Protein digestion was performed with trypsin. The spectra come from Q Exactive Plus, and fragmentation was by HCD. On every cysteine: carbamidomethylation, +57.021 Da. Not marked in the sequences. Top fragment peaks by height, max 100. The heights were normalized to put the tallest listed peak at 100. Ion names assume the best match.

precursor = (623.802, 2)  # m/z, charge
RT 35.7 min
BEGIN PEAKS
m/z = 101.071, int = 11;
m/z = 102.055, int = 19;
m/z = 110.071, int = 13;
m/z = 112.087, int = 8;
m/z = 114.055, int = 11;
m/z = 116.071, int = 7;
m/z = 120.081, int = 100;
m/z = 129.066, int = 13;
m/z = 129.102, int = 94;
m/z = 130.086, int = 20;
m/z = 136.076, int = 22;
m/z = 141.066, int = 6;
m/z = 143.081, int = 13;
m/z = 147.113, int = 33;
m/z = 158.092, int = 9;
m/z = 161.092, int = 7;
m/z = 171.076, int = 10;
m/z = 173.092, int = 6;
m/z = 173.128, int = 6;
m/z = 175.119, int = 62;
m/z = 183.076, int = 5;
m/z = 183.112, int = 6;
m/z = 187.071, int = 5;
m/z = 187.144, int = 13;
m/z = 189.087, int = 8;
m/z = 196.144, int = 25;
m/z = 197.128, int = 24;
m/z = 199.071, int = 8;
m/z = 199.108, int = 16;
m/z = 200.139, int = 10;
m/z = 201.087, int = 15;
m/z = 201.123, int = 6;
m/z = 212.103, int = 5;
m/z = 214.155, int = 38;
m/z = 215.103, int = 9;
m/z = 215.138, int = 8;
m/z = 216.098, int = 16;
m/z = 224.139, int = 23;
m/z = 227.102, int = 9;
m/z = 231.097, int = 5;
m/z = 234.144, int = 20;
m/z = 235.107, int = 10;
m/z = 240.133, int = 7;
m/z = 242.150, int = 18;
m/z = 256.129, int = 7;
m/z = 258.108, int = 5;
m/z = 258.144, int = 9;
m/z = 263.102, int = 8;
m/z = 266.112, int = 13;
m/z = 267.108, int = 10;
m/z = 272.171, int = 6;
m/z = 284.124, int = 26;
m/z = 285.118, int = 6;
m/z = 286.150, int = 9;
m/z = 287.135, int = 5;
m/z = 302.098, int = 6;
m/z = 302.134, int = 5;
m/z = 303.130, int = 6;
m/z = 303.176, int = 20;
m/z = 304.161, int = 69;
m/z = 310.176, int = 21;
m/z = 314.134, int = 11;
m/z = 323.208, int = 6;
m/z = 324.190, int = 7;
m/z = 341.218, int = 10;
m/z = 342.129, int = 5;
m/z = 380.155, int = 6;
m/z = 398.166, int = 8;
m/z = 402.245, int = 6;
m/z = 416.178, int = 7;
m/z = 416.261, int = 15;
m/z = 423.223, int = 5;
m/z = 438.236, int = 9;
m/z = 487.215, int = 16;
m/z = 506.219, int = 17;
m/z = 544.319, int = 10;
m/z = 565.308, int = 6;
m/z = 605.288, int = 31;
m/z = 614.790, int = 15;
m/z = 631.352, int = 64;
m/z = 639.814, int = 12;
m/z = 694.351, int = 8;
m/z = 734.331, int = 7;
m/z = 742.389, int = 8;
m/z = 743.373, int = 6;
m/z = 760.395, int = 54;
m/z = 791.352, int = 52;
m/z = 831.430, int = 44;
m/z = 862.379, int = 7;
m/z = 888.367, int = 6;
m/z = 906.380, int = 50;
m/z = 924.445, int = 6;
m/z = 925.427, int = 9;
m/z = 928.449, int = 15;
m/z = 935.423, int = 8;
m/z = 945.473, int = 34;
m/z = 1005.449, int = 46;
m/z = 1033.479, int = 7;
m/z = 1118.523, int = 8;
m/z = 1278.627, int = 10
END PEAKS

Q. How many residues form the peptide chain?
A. Peptide length = 11 residues.

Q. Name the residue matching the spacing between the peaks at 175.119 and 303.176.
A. Measured gap 128.057 versus residue mass 128.059: a match to glutamine (Q).

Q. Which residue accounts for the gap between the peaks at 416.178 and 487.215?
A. The two peaks differ by 71.037; this matches alanine (A), residue mass 71.037.

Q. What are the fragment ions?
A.
y1 175.119
y2 303.176
y3 416.261
y4 544.319
y5 631.352
y6 760.395
y7 831.430
y8 945.473
b1 114.055
b2 201.087
b3 302.134
b4 416.178
b5 487.215
y1-NH3 158.092
y2-NH3 286.150
y6-H2O 742.389
y6-NH3 743.373
y8-NH3 928.449
b2-H2O 183.076
b3-H2O 284.124
b4-H2O 398.166
a2 173.092
internal STN-H2O 285.118
internal TNA 287.135
internal STN 303.130
immonium Q 101.071
immonium E 102.055
immonium R-NH3 112.087

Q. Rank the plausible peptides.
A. [+42.0106]-ASTNAESQLQR - secure, 99%

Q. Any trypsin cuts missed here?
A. Missed sites: 0.

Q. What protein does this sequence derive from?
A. FYVE and coiled-coil domain-containing protein 1 (FYCO1, Q9BQS8), residues 2 to 12.

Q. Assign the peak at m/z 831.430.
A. It is y7 at m/z 831.430: the last 7 residues (AESQLQR), charge 1+.